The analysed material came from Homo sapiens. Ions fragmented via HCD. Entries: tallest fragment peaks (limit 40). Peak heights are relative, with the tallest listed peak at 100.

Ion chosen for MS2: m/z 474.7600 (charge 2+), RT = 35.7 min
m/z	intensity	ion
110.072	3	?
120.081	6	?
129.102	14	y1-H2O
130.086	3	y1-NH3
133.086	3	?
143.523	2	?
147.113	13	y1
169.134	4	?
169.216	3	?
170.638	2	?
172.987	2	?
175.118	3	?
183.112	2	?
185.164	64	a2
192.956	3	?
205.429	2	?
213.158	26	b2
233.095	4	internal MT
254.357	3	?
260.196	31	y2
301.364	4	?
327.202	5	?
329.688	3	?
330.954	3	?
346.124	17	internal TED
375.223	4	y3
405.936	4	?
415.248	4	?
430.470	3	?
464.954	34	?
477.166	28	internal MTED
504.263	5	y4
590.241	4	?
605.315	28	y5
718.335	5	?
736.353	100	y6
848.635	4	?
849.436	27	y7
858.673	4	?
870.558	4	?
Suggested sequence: VLMTEDIK, probability 0.90
PTMs: none | Formula: C41H73N9O14S | Theoretical neutral mass: 947.4998 Da | Intensity explained: 75% | From protein: Eukaryotic translation initiation factor 4 gamma 1 (EIF4G1, Q04637) | Residues: 719-726 | Order not fixed by the main ion series: none